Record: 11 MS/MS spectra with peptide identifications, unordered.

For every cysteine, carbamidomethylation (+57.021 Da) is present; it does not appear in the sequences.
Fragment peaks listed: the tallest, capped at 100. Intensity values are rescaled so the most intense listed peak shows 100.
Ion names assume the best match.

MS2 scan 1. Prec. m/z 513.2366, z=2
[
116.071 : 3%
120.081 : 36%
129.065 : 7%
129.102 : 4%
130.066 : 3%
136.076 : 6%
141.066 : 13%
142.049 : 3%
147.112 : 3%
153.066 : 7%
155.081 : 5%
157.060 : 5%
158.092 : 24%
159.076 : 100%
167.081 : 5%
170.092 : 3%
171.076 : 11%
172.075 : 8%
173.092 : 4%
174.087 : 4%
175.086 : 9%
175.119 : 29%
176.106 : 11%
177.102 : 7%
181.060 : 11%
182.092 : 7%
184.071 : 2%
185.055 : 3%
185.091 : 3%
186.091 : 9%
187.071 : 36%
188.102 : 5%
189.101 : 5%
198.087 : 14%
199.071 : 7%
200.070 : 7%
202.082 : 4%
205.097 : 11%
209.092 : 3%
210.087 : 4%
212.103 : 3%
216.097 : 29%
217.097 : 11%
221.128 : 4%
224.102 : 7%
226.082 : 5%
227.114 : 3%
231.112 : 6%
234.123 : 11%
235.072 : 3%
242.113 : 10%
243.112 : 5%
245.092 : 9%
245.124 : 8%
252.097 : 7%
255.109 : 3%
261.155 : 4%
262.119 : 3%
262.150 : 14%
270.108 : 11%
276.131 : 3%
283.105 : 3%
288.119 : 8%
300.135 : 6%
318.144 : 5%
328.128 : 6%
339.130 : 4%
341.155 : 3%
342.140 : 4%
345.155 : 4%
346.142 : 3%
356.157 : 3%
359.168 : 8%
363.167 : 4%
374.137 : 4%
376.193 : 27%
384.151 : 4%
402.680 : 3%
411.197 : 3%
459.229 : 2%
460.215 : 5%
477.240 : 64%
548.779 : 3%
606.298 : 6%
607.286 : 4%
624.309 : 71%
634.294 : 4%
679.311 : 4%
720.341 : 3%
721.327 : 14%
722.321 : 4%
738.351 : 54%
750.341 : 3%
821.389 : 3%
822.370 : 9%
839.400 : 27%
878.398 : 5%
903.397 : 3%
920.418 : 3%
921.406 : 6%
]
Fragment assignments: 175.119 (y1+ +R); 262.150 (y2+ +S); 376.193 (y3+ +N); 477.240 (y4+ +T); 624.309 (y5+ +F); 738.351 (y6+ +N); 839.400 (y7+ +T); 187.071 (b2+ +DA); 288.119 (b3+ +T); 158.092 (y1-NH3+); 245.124 (y2-NH3+); 359.168 (y3-NH3+); 459.229 (y4-H2O+); 460.215 (y4-NH3+); 606.298 (y5-H2O+); 607.286 (y5-NH3+); 720.341 (y6-H2O+); 721.327 (y6-NH3+); 821.389 (y7-H2O+); 822.370 (y7-NH3+); 411.197 (y7-H2O++); 270.108 (b3-H2O+); 384.151 (b4-H2O+); 159.076 (a2+); 155.081 (internal AT-H2O); 173.092 (internal AT); 174.087 (internal NS-CO); 184.071 (internal NS-H2O); 188.102 (internal TN-CO); 198.087 (internal TN-H2O); 202.082 (internal NS); 216.097 (internal TN); 234.123 (internal NF-CO); 262.119 (internal NF); 345.155 (internal TNF-H2O); 363.167 (internal TNF); 120.081 (immonium F)
Best match: DATNFTNSR
Certainty: high
Mods: none; Chemical formula: C41H64N14O17; Calculated monoisotopic mass: 1024.4574 Da; Share of listed intensity explained: 66%; Bonds covered: 7 of 8; Protein match: Dolichyl-diphosphooligosaccharide--protein glycosyltransferase subunit 1 (MGAL_10B066712, A0A8B6DCU4); Location: 204-212; Neutral mass: 1024.459 Da

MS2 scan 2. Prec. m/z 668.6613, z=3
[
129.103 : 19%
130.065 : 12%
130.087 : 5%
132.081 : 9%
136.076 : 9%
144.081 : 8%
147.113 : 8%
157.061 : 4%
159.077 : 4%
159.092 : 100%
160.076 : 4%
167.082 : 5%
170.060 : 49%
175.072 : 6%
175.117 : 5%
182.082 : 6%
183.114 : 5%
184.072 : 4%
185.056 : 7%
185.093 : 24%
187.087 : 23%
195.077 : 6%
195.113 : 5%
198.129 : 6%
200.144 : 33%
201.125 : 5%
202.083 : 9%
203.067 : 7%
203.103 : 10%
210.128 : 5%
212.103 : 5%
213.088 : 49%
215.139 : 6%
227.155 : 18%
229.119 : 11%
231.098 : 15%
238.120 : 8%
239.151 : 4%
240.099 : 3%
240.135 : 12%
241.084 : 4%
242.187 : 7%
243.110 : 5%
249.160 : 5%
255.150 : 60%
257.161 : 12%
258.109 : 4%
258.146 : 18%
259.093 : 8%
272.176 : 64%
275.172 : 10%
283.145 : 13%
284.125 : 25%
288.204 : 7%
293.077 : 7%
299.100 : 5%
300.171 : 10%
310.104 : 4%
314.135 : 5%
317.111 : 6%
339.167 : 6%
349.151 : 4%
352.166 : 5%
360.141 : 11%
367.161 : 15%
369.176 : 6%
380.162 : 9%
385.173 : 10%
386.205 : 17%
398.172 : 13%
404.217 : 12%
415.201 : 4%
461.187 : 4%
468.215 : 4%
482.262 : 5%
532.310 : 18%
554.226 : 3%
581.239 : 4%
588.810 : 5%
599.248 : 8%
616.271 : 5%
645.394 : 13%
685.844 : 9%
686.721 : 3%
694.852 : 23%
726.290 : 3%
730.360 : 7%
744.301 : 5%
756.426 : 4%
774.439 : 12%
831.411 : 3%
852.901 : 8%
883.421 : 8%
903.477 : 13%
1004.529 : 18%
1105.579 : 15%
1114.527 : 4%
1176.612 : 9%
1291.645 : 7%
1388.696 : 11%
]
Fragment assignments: 147.113 (y1+ +K); 275.172 (y2+ +Q); 404.217 (y3+ +E); 532.310 (y4+ +K); 645.394 (y5+ +L); 774.439 (y6+ +E); 903.477 (y7+ +E); 1004.529 (y8+ +T); 1105.579 (y9+ +T); 1176.612 (y10+ +A); 588.810 (y10++); 1291.645 (y11+ +D); 1388.696 (y12+ +P); 694.852 (y12++); 852.901 (y15++ +DSN); 300.171 (b2+ +WL); 415.201 (b3+ +D); 616.271 (b5+ +SN); 129.103 (y1-H2O+); 130.087 (y1-NH3+); 257.161 (y2-H2O+); 258.146 (y2-NH3+); 386.205 (y3-H2O+); 756.426 (y6-H2O+); 685.844 (y12-H2O++); 599.248 (b5-NH3+); 272.176 (a2+); 284.125 (internal PDA); 299.100 (internal DSN-H2O); 317.111 (internal DSN); 360.141 (internal TEE); 385.173 (internal PDAT); 461.187 (internal TTEE); 159.092 (immonium W)
Best match: WLDSNPDATTEELKEQK
Certainty: high
Mods: none; Chemical formula: C86H134N22O33; Calculated monoisotopic mass: 2002.9484 Da; Share of listed intensity explained: 45%; Bonds covered: 14 of 16; Protein match: Endoplasmic reticulum chaperone BIP (MGAL_10B043700, A0A8B6DZ82); Location: 654-670; Neutral mass: 2002.962 Da

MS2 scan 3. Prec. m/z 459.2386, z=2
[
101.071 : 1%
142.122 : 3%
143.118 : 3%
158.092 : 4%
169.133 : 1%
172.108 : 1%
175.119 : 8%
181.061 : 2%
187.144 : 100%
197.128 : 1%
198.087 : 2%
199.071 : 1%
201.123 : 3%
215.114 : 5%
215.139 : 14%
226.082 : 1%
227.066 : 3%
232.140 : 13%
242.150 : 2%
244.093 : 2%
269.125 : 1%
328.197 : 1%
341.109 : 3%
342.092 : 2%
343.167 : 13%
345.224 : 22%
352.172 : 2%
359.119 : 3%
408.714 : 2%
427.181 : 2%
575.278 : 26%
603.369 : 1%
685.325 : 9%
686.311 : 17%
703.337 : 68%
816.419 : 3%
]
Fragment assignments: 175.119 (y1+ +R); 232.140 (y2+ +G); 345.224 (y3+ +I); 575.278 (y5+ +DD); 703.337 (y6+ +Q); 352.172 (y6++); 816.419 (y7+ +L); 408.714 (y7++); 215.139 (b2+ +TL); 158.092 (y1-NH3+); 215.114 (y2-NH3+); 328.197 (y3-NH3+); 685.325 (y6-H2O+); 686.311 (y6-NH3+); 343.167 (y6-H2O++); 197.128 (b2-H2O+); 187.144 (a2+); 242.150 (internal LQ); 244.093 (internal QD); 359.119 (internal QDD); 101.071 (immonium Q)
Best match: TLQDDIGR
Certainty: high
Mods: none; Chemical formula: C37H64N12O15; Calculated monoisotopic mass: 916.4614 Da; Share of listed intensity explained: 91%; Bonds covered: 6 of 7; Protein match: Uncharacterized protein (MGAL_10B077567, A0A8B6HIW0); Location: 221-228; Neutral mass: 916.463 Da

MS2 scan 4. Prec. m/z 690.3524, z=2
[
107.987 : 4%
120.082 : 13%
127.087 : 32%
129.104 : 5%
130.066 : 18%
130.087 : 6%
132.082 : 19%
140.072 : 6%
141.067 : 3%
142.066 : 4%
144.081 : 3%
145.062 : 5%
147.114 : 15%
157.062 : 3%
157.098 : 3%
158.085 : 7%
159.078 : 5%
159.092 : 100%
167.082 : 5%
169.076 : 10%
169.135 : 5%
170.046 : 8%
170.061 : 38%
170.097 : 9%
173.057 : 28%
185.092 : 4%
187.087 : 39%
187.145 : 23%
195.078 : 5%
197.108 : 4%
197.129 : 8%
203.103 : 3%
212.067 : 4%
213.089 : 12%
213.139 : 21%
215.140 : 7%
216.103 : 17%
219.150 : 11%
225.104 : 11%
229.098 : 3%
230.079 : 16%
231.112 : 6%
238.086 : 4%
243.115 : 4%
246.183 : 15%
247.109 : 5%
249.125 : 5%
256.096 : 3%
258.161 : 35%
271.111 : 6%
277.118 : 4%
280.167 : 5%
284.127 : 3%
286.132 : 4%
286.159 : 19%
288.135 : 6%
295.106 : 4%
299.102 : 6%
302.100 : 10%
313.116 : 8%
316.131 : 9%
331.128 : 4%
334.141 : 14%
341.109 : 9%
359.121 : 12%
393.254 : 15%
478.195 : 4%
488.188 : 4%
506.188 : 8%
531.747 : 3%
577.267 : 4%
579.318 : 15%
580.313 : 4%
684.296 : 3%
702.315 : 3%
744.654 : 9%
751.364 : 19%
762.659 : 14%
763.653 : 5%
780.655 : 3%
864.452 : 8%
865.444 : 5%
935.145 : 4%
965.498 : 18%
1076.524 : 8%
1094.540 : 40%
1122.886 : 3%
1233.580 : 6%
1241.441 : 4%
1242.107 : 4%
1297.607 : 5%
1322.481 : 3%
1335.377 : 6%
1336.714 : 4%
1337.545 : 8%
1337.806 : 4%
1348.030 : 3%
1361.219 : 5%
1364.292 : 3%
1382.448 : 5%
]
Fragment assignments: 147.114 (y1+ +K); 246.183 (y2+ +V); 393.254 (y3+ +F); 579.318 (y5+ +GE); 751.364 (y7+ +GD); 864.452 (y8+ +L); 965.498 (y9+ +T); 1094.540 (y10+ +E); 286.159 (b2+ +VW); 1233.580 (b11+); 129.104 (y1-H2O+); 130.087 (y1-NH3+); 1076.524 (y10-H2O+); 258.161 (a2+); 230.079 (internal GDG); 302.100 (internal DGE); 316.131 (internal GEF-H2O); 334.141 (internal GEF); 359.121 (internal GDGE); 120.082 (immonium F); 159.092 (immonium W)
Best match: VWETLGDGEFVK
Certainty: high
Mods: none; Chemical formula: C64H94N14O20; Calculated monoisotopic mass: 1378.6769 Da; Share of listed intensity explained: 40%; Bonds covered: 8 of 11; Protein match: phosphoenolpyruvate carboxykinase (GTP) (MGAL_10B018446, A0A8B6CG53); Location: 202-213; Neutral mass: 1378.690 Da

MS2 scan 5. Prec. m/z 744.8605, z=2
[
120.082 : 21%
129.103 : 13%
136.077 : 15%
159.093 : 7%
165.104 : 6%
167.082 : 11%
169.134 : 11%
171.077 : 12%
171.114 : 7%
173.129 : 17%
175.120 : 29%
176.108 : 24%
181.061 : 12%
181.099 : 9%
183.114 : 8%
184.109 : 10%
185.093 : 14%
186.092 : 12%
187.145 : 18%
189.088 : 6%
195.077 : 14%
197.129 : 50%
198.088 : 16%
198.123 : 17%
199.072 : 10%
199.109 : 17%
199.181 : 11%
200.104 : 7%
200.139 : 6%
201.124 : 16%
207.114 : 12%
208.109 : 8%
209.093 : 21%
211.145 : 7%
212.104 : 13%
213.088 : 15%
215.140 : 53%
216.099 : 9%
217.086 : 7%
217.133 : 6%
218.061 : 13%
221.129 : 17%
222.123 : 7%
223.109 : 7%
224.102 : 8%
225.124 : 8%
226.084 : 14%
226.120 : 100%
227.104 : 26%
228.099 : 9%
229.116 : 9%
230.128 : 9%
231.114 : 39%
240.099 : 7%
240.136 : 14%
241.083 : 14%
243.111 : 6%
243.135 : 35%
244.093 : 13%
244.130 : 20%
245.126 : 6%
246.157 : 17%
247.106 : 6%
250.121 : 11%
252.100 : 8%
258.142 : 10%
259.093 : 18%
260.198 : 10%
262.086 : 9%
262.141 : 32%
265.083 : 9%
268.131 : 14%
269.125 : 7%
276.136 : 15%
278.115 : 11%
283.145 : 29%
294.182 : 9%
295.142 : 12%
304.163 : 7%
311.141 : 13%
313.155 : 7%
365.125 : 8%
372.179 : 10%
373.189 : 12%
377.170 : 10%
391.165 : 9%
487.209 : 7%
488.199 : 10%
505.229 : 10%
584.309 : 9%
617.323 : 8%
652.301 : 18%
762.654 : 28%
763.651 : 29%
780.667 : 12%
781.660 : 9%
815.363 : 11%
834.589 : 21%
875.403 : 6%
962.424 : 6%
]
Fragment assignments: 262.141 (y2+ +DK); 377.170 (y3+ +D); 505.229 (y4+ +Q); 652.301 (y5+ +F); 815.363 (y6+ +Y); 962.424 (y7+ +F); 215.140 (b2+ +IT); 129.103 (y1-H2O+); 244.130 (y2-H2O+); 488.199 (y4-NH3+); 197.129 (b2-H2O+); 187.145 (a2+); 120.082 (immonium F); 136.077 (immonium Y)
Best match: ITSPQFYFQDDK
Certainty: high
Mods: none; Chemical formula: C69H97N15O22; Calculated monoisotopic mass: 1487.6933 Da; Share of listed intensity explained: 20%; Bonds covered: 7 of 11; Protein match: Apple domain-containing protein (MGAL_10B035461, A0A8B6D329); Location: 519-530; Neutral mass: 1487.706 Da

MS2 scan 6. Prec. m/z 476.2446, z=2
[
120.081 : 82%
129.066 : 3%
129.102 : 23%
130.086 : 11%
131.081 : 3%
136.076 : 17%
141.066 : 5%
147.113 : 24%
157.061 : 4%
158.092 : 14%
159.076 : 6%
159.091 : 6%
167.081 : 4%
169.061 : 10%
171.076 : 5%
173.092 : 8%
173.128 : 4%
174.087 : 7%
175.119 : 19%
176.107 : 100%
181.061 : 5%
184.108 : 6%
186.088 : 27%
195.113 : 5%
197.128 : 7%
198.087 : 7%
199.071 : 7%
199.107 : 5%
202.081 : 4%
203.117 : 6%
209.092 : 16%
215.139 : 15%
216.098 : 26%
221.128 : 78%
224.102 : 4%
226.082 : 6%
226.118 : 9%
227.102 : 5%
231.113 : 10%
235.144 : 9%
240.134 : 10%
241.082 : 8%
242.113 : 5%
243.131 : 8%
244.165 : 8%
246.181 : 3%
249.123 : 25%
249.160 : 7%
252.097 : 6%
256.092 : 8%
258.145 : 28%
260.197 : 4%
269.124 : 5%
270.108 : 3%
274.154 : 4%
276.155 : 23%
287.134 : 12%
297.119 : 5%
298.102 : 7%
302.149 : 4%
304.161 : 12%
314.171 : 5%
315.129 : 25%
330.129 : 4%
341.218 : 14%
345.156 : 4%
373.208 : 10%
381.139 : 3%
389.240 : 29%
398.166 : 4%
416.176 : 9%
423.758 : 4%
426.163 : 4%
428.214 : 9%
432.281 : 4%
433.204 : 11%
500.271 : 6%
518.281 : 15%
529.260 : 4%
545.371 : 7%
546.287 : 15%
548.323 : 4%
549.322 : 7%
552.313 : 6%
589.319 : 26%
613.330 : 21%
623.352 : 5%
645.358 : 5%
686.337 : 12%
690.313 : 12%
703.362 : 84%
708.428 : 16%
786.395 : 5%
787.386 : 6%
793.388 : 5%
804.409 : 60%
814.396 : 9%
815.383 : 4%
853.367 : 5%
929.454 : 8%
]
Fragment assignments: 147.113 (y1+ +K); 276.155 (y2+ +E); 389.240 (y3+ +L); 518.281 (y4+ +E); 589.319 (y5+ +A); 703.362 (y6+ +N); 804.409 (y7+ +T); 249.123 (b2+ +FT); 129.102 (y1-H2O+); 130.086 (y1-NH3+); 258.145 (y2-H2O+); 500.271 (y4-H2O+); 686.337 (y6-NH3+); 786.395 (y7-H2O+); 787.386 (y7-NH3+); 231.113 (b2-H2O+); 345.156 (b3-H2O+); 221.128 (a2+); 158.092 (internal NA-CO); 186.088 (internal NA); 198.087 (internal TN-H2O); 216.098 (internal TN); 269.124 (internal TNA-H2O); 287.134 (internal TNA); 297.119 (internal NAE-H2O); 314.171 (internal AEL); 315.129 (internal NAE); 416.176 (internal TNAE); 428.214 (internal NAEL); 120.081 (immonium F)
Best match: FTNAELEK
Certainty: high
Mods: none; Chemical formula: C42H66N10O15; Calculated monoisotopic mass: 950.4709 Da; Share of listed intensity explained: 54%; Bonds covered: 7 of 7; Protein match: NAD(P) transhydrogenase, mitochondrial (MGAL_10B079845, A0A8B6HSX3); Location: 96-103; Neutral mass: 950.475 Da

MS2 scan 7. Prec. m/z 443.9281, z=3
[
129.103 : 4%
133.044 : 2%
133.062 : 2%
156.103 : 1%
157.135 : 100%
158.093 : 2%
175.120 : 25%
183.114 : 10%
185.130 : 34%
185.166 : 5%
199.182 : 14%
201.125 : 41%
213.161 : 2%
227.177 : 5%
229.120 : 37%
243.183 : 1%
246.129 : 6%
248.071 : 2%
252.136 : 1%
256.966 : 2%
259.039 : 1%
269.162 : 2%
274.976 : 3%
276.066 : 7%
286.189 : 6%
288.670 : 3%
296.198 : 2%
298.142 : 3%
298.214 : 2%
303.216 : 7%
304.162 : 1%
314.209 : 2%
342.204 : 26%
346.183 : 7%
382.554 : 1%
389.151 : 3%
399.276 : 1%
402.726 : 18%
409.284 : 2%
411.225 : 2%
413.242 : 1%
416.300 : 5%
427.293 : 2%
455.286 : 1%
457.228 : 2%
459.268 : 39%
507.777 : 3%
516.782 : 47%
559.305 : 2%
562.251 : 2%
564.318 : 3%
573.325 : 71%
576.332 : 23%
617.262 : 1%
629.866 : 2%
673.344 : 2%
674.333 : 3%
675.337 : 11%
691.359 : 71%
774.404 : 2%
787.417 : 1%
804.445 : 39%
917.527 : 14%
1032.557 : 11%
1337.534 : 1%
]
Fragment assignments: 175.120 (y1+ +R); 303.216 (y2+ +K); 416.300 (y3+ +I); 576.332 (y4+ +C); 288.670 (y4++); 691.359 (y5+ +D); 346.183 (y5++); 804.445 (y6+ +I); 402.726 (y6++); 917.527 (y7+ +L); 459.268 (y7++); 1032.557 (y8+ +D); 516.782 (y8++); 573.325 (y9++ +L); 382.554 (y9+++); 629.866 (y10++ +I); 185.130 (b2+ +AI); 298.214 (b3+ +L); 413.242 (b4+ +D); 158.093 (y1-NH3+); 286.189 (y2-NH3+); 399.276 (y3-NH3+); 559.305 (y4-NH3+); 673.344 (y5-H2O+); 674.333 (y5-NH3+); 787.417 (y6-NH3+); 507.777 (y8-H2O++); 564.318 (y9-H2O++); 157.135 (a2+); 199.182 (internal IL-CO); 201.125 (internal LD-CO); 227.177 (internal IL); 229.120 (internal LD); 248.071 (internal DC-CO); 276.066 (internal DC); 342.204 (internal ILD); 389.151 (internal IDC); 455.286 (internal ILDL); 133.044 (immonium C(cam))
Best match: AILDLIDCIKR
Certainty: high
Mods: only the fixed ones; Chemical formula: C58H104N16O17S; Calculated monoisotopic mass: 1328.7486 Da; Share of listed intensity explained: 90%; Bonds covered: 10 of 10; Protein match: Plastin-3 (MGAL_10B016256, A0A8B6C763); Location: 543-553; Neutral mass: 1328.762 Da

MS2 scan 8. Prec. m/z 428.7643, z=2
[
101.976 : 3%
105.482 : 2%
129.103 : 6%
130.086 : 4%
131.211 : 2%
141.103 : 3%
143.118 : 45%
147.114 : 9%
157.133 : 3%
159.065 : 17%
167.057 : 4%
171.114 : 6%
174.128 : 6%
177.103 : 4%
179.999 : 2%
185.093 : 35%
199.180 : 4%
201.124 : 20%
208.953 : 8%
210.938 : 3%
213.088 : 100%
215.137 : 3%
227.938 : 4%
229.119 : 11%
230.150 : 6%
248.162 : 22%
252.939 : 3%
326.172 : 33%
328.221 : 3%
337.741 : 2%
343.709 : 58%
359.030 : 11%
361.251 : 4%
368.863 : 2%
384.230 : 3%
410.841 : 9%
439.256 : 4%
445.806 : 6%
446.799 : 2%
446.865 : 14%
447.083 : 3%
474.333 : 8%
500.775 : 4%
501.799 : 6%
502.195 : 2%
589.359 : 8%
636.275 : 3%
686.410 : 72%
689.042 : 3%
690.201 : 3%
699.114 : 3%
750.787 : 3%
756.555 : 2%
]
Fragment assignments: 147.114 (y1+ +K); 248.162 (y2+ +T); 361.251 (y3+ +L); 474.333 (y4+ +L); 589.359 (y5+ +D); 686.410 (y6+ +P); 343.709 (y6++); 171.114 (b2+ +GI); 129.103 (y1-H2O+); 130.086 (y1-NH3+); 230.150 (y2-H2O+); 143.118 (a2+); 326.172 (internal IPD); 439.256 (internal IPDL)
Best match: GIPDLLTK
Certainty: high
Mods: none; Chemical formula: C39H69N9O12; Calculated monoisotopic mass: 855.5066 Da; Share of listed intensity explained: 47%; Bonds covered: 6 of 7; Neutral mass: 855.514 Da

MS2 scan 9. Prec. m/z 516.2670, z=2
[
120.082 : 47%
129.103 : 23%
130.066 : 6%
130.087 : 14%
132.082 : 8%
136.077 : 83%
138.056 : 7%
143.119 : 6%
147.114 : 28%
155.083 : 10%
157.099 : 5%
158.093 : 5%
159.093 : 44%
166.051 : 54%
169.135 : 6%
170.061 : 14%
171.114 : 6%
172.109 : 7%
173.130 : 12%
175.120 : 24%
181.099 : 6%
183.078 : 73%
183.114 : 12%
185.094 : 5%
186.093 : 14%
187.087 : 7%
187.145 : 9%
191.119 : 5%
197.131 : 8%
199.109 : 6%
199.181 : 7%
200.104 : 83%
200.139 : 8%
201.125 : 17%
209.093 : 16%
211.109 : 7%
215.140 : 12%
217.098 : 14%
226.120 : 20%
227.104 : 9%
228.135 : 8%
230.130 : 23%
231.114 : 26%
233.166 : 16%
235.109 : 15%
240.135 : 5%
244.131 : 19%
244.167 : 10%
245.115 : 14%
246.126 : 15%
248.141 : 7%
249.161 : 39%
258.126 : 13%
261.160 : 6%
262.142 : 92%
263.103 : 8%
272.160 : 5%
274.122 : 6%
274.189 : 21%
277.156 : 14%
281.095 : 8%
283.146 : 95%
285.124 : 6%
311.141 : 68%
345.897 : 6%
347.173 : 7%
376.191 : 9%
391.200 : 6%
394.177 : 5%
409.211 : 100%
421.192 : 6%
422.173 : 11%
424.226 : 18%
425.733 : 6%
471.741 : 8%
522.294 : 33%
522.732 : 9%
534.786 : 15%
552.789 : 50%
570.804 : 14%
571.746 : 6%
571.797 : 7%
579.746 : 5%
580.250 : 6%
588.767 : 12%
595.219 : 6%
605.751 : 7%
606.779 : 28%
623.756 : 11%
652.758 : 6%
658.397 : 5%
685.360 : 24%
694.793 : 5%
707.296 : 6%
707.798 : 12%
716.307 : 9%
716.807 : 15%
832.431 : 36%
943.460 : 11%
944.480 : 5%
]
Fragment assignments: 147.114 (y1+ +K); 262.142 (y2+ +D); 409.211 (y3+ +F); 522.294 (y4+ +I); 685.360 (y5+ +Y); 832.431 (y6+ +F); 200.104 (b2+ +AQ); 347.173 (b3+ +F); 129.103 (y1-H2O+); 130.087 (y1-NH3+); 244.131 (y2-H2O+); 245.115 (y2-NH3+); 391.200 (y3-H2O+); 943.460 (y7-NH3+); 471.741 (y7-H2O++); 183.078 (b2-NH3+); 172.109 (a2+); 376.191 (internal IFD); 424.226 (internal FYI); 120.082 (immonium F); 136.077 (immonium Y)
Best match: AQFYIFDK
Certainty: high
Mods: none; Chemical formula: C51H70N10O13; Calculated monoisotopic mass: 1030.5124 Da; Share of listed intensity explained: 41%; Bonds covered: 6 of 7; Protein match: Insulin-like growth factor 2 mRNA-binding protein 1 (MGAL_10B074132, A0A8B6DGX5); Location: 494-501; Neutral mass: 1030.519 Da

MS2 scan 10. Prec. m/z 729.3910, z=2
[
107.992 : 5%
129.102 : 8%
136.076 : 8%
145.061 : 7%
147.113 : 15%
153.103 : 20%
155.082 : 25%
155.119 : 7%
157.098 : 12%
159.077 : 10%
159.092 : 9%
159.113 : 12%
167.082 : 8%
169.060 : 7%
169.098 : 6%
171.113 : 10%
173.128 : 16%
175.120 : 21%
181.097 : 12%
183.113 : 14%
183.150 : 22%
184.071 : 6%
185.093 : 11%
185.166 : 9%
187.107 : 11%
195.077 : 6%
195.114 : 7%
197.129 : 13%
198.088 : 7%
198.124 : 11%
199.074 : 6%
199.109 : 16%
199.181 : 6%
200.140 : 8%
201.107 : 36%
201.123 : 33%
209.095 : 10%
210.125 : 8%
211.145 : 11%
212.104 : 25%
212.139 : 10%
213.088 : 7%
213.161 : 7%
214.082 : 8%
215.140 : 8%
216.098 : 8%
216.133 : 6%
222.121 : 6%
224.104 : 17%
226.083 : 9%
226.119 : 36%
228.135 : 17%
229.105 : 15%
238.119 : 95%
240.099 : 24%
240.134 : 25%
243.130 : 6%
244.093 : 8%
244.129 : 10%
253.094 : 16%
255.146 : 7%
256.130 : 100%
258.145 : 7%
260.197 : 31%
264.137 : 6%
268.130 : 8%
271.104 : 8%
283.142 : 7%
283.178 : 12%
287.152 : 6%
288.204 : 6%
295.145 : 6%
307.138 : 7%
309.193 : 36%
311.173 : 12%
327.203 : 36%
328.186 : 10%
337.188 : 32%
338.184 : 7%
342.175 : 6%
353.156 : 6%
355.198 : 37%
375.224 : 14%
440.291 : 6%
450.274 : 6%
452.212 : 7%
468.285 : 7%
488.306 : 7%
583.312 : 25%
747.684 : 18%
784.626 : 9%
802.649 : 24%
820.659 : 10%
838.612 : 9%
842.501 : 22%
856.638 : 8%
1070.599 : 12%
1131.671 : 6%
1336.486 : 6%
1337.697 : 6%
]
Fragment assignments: 147.113 (y1+ +K); 260.197 (y2+ +I); 375.224 (y3+ +D); 488.306 (y4+ +I); 842.501 (y8+); 1070.599 (y10+ +PM); 145.061 (b2+ +GS); 244.129 (b3+ +V); 129.102 (y1-H2O+); 226.119 (b3-H2O+); 283.142 (b4-H2O+); 216.133 (a3+)
Best match: GSVGSPMPGTVIDIK
Certainty: fairly high
Mods: none; Chemical formula: C63H108N16O21S; Calculated monoisotopic mass: 1456.7596 Da; Share of listed intensity explained: 12%; Bonds covered: 8 of 14; Protein match: Pyruvate carboxylase (MGAL_10B041924, A0A8B6G4G5); Location: 676-690; Neutral mass: 1456.767 Da

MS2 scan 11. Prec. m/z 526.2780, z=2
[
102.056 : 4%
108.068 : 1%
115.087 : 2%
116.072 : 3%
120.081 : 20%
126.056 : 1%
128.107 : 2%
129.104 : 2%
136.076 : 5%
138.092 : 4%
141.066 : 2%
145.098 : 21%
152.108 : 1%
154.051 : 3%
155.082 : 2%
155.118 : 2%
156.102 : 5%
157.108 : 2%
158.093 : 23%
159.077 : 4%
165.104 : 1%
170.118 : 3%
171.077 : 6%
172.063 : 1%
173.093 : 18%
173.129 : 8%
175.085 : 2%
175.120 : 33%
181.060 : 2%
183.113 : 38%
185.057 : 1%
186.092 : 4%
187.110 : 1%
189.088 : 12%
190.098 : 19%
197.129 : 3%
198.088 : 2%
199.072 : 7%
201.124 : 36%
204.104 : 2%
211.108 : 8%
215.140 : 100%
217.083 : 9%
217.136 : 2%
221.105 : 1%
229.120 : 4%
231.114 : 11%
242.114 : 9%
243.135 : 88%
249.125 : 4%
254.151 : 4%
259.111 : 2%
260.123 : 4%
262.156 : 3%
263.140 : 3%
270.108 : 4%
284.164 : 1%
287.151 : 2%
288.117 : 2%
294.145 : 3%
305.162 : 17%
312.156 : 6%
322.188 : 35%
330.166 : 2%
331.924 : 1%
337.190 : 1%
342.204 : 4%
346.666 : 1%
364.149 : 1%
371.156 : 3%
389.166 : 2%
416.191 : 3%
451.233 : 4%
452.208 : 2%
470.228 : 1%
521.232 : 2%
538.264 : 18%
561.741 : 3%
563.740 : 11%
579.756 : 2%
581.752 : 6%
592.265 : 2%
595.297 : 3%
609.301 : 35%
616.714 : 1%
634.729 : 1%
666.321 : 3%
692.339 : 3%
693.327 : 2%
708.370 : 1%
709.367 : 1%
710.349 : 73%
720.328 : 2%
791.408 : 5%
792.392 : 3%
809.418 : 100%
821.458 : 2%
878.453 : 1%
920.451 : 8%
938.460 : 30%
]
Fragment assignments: 175.120 (y1+ +R); 322.188 (y2+ +F); 451.233 (y3+ +E); 538.264 (y4+ +S); 609.301 (y5+ +A); 710.349 (y6+ +T); 809.418 (y7+ +V); 938.460 (y8+ +E); 243.135 (b2+ +IE); 342.204 (b3+ +V); 157.108 (y1-H2O+); 158.093 (y1-NH3+); 305.162 (y2-NH3+); 521.232 (y4-NH3+); 692.339 (y6-H2O+); 693.327 (y6-NH3+); 791.408 (y7-H2O+); 792.392 (y7-NH3+); 920.451 (y8-H2O+); 215.140 (a2+); 141.066 (internal AS-H2O); 145.098 (internal TA-CO); 155.082 (internal TA-H2O); 159.077 (internal AS); 173.093 (internal TA); 173.129 (internal VT-CO); 183.113 (internal VT-H2O); 189.088 (internal SE-CO); 199.072 (internal SE-H2O); 201.124 (internal VT); 211.108 (internal EV-H2O); 217.083 (internal SE); 229.120 (internal EV); 242.114 (internal TAS-H2O); 260.123 (internal TAS); 312.156 (internal EVT-H2O); 330.166 (internal EVT); 364.149 (internal SEF); 389.166 (internal TASE); 102.056 (immonium E); 120.081 (immonium F)
Best match: IEVTASEFR
Certainty: high
Mods: none; Chemical formula: C46H74N12O16; Calculated monoisotopic mass: 1050.5346 Da; Share of listed intensity explained: 82%; Bonds covered: 8 of 8; Protein match: Galectin domain-containing protein (MGAL_10B059575, A0A8B6H8S0); Location: 99-107; Neutral mass: 1050.541 Da

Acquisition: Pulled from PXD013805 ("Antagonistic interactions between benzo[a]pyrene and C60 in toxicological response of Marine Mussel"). Sample origin: Mytilus galloprovincialis. Digestive gland homogenised in RIPA buffer; 100 µg protein digested by FASP with trypsin, STAGE-tip cleanup; nano RSLC separation, positive ESI on Orbitrap Velos Pro, data-dependent top-10 CID, label-free. Experimental condition: material: digestive gland. The digest was prepared with trypsin. The experiment used LTQ Orbitrap Velos as its mass spectrometer.